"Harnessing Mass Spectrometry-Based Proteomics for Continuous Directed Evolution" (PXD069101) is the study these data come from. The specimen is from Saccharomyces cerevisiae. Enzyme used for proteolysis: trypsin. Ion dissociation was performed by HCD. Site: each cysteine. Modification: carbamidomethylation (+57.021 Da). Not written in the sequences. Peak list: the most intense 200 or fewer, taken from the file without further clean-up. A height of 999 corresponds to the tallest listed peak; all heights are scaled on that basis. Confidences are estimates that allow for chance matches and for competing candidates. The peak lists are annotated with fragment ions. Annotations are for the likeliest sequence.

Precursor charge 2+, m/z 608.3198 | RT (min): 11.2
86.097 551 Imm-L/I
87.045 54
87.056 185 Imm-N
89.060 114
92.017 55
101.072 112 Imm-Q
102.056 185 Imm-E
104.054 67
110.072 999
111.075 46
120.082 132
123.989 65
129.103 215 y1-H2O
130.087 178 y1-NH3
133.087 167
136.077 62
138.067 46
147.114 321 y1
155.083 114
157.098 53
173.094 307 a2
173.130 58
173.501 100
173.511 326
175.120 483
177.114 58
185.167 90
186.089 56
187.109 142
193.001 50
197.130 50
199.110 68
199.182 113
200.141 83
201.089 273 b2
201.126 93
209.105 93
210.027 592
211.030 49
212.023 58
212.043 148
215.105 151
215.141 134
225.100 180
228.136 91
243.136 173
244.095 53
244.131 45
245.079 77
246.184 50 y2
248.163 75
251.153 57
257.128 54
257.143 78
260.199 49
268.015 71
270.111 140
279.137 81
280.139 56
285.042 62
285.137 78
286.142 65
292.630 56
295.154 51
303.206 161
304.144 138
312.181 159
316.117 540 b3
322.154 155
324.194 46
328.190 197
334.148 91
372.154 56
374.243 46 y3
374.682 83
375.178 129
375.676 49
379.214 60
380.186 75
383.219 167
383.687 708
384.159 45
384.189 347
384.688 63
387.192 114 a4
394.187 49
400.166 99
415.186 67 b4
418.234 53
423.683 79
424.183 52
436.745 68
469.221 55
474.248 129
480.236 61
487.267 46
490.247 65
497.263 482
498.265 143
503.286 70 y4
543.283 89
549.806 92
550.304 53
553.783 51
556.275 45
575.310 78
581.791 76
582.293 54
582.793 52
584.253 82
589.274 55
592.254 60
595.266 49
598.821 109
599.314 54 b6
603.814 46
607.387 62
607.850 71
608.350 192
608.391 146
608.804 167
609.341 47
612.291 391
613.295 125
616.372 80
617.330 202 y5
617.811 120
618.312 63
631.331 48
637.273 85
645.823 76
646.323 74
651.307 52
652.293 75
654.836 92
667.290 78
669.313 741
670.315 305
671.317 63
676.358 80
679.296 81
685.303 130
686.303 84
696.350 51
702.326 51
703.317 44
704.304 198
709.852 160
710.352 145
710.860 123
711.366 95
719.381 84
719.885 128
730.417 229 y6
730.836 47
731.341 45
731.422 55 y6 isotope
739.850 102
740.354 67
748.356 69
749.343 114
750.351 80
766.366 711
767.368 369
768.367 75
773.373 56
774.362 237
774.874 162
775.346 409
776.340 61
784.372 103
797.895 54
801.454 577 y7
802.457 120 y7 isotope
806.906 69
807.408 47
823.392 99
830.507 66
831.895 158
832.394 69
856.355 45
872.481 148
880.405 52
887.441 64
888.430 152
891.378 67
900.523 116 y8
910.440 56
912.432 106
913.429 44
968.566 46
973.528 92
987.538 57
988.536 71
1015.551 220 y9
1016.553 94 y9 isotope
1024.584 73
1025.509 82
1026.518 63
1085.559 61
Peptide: AEDVALNEQVK
Estimated probability: 99%
Competing matches: -
PTMs: none | Error: +8.8 ppm | Bonds covered: 9 of 10 | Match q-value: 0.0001 | Source protein: Probable 26S proteasome regulatory subunit p28 (NAS6, P50086) | Residues: 211-221 | Taxon: Saccharomyces cerevisiae | Observed mass: 1214.625 Da
Apparently also in the isolation window: PSHFDTVQLHAGQENPGDNAHR [z=4] - 175.120 = y1 | 312.181 = y2 | 322.154 = b3 | 383.219 = y3 | 469.221 = b4 | 497.263 = y4 | 584.253 = b5 | 612.291 = y5 | 669.313 = y6 | 685.303 = b6 | 766.366 = y7 | 784.372 = b7 | 880.405 = y8 | 912.432 = b8 | 1025.509 = b9